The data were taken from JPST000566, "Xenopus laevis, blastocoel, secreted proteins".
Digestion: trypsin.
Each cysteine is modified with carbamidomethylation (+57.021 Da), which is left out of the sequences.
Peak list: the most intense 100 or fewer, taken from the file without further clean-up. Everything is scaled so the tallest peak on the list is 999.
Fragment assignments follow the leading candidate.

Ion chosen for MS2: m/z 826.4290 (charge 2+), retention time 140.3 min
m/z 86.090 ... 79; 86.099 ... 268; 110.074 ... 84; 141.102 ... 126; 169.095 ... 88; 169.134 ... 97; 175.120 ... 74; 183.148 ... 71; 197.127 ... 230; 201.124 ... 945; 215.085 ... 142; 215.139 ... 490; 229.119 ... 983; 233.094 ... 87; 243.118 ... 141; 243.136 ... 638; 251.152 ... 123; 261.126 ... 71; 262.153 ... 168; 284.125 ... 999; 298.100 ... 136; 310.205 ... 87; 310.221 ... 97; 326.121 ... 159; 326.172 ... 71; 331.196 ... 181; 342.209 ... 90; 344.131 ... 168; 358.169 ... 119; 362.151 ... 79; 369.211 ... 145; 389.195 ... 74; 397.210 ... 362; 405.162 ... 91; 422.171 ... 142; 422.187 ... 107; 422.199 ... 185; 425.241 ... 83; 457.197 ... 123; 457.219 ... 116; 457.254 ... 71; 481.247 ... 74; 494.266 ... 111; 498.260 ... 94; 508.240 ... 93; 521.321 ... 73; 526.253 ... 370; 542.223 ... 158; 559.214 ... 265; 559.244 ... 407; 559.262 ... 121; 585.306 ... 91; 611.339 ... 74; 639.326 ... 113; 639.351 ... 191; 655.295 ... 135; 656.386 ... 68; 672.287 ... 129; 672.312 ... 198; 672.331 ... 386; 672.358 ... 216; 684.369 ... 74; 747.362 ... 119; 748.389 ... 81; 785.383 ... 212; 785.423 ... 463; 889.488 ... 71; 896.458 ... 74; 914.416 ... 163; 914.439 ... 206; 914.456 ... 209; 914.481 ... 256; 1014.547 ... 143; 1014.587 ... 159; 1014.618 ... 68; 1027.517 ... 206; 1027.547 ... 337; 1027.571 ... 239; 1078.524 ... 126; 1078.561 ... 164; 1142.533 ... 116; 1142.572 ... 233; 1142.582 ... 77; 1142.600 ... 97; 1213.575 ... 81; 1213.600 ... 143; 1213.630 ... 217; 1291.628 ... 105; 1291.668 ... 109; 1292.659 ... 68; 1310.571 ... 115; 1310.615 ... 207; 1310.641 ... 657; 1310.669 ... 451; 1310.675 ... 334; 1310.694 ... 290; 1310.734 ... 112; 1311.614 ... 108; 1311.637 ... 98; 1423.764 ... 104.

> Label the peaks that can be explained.
y1 175.120, y2 262.153, y3 422.187, y4 559.244, y5 672.331, y6 785.423, y7 914.456, y8 1027.547, y9 1142.572, y10 1213.600, y11 1310.641, y12 1423.764, b2 229.119, b3 342.209, y3-NH3 405.162, y4-NH3 542.223, y5-NH3 655.295, y7-H2O 896.458, a2 201.124, internal PAD 284.125, internal DLE 358.169, internal LPAD 397.210, internal PADLE 526.253, Imm-L/I 86.099, Imm-H 110.074

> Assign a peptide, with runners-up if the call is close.
VELPADLEILHCSR, probability 99%

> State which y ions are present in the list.
y1, y2, y3, y4, y5, y6, y7, y8, y9, y10, y11 and y12.